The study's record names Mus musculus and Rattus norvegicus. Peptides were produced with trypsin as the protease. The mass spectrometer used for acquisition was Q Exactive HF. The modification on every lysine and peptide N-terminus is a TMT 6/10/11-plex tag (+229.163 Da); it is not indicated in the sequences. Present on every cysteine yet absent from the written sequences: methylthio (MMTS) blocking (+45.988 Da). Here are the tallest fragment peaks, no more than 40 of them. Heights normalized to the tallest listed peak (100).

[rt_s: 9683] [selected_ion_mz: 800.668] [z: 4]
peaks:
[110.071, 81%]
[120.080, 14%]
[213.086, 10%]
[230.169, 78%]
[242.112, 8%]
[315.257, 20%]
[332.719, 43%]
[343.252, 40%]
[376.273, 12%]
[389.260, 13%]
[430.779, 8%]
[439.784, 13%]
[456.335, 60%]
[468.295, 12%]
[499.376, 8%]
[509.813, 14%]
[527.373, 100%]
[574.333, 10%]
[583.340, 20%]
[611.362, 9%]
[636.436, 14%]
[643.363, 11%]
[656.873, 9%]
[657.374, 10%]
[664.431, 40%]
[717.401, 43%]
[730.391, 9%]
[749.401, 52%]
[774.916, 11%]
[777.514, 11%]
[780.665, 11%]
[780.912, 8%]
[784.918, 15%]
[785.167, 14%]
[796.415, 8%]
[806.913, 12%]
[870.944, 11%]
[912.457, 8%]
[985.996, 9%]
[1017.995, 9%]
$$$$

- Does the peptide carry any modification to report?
  Yes, it is modified: oxidation on M11 and oxidation on M19.

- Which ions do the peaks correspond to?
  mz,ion
110.071,H immonium
120.080,F immonium
213.086,int DP
230.169,tag ion
315.257,a1+
332.719,b4++
343.252,b1+
376.273,y1+
389.260,b5++
430.779,b6-H2O++
439.784,b6++
456.335,b2+
468.295,b7++
499.376,a3+
509.813,b8-H2O++
527.373,b3+
574.333,b9-H2O++
583.340,b9++
611.362,y6-CH4SO++
636.436,a4+
643.363,y6++
656.873,b10++
657.374,b10++ iso1
664.431,b4+
717.401,y8-CH4SO++
730.391,b11++
749.401,y8++
774.916,y9-CH4SO++
777.514,b5+
796.415,parent-NH3++++
806.913,y9++
870.944,y10++
985.996,y12-CH4SO++
1017.995,y12++

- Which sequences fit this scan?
  ILAHLTGTEFM(ox)QDPDEEFM(ox)KK - 0.99